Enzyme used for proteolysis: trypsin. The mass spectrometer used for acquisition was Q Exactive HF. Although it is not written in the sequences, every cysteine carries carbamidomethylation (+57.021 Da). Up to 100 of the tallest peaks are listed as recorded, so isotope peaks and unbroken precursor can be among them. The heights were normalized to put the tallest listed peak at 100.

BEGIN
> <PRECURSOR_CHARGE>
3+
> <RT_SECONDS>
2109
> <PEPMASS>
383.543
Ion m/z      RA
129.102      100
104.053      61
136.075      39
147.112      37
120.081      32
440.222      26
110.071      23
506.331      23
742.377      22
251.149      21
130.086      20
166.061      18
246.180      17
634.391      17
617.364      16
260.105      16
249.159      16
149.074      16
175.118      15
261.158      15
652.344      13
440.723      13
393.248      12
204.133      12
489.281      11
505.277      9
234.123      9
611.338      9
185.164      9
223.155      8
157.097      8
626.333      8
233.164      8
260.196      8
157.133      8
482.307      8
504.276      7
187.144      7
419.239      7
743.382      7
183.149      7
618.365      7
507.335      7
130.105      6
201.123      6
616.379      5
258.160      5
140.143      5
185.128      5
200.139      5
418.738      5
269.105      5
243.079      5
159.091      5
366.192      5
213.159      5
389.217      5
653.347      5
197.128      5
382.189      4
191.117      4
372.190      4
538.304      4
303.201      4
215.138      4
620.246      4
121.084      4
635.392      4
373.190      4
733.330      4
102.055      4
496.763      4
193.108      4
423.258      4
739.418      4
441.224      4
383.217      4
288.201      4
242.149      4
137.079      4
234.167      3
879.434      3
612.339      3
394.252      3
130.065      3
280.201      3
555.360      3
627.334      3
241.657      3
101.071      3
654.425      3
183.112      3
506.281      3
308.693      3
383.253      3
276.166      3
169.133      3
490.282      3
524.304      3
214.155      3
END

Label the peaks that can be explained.
m/z 147.11: y(1) +K
m/z 260.20: y(2) +L
m/z 423.26: y(3) +Y
m/z 524.30: y(4) +T
m/z 611.34: y(5) +S
m/z 742.38: y(6) +M
m/z 879.43: y(7) +H
m/z 440.22: y(7)++
m/z 496.76: y(8)++ +I
m/z 157.10: b(2) +GV
m/z 130.09: y(1)-NH3
m/z 129.10: a(2)
m/z 382.19: int. IHM
m/z 104.05: imm(M)
m/z 110.07: imm(H)
m/z 136.08: imm(Y)
m/z 130.11: a(2) iso1
m/z 137.08: imm(Y) iso1
m/z 440.72: y(7)++ iso1
m/z 441.22: y(7)++ iso2
m/z 612.34: y(5) iso1
m/z 743.38: y(6) iso1

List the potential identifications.
GVIHMSTYLK
Assignment confidence: 99%

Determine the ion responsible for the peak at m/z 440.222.
The identity of the m/z 440.222 peak is y(7)++: the last 7 residues (HMSTYLK), charge 2+.

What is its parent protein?
Large ribosomal subunit protein eL21 (LOC116291519, A0A6P8HPG1, Actinia tenebrosa), residues 23 to 32.

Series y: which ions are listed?
y1, y2, y3, y4, y5, y6, y7 and y8.

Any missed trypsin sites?
It has none.